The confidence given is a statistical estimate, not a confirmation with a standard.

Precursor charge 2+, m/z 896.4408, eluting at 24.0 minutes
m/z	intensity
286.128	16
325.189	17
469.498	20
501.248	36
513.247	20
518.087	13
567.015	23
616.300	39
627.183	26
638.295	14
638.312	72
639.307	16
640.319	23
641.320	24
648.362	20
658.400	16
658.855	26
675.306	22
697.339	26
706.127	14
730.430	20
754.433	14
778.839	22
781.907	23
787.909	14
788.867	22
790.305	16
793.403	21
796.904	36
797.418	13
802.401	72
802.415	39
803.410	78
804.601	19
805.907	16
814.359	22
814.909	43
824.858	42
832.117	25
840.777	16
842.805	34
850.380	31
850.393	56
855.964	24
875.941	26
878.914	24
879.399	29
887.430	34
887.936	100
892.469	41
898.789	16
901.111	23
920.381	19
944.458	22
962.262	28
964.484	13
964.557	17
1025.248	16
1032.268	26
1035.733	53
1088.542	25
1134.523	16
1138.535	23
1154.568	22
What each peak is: {"y3": 501.248, "y4": 638.312, "y6": 850.380, "y10(2+)": 640.319, "y11(2+)": 697.339, "y13(2+)": 802.401, "b5": 513.247, "b11": 1154.568, "b14(2+)": 805.907, "y13-H2O(2+)": 793.403, "b14-H2O(2+)": 796.904, "p-H2O(2+)": 887.430, "p-NH3(2+)": 887.936, "int PIN": 325.189}
Candidate: GMPINGPFKPDHYRY
Assignment confidence: 0.99
PTMs: none
Chemical formula: C83H118N22O21S
Calculated monoisotopic mass: 1790.8563 Da
Backbone bonds with an ion: 7 of 14
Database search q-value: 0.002

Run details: Sample: Mus musculus. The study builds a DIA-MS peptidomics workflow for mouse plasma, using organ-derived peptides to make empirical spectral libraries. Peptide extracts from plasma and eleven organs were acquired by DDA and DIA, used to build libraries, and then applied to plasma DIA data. Sample details: material: liver; extract: endogenous peptide extract. The analysis was done without digesting the sample with a protease. The data come from timsTOF HT.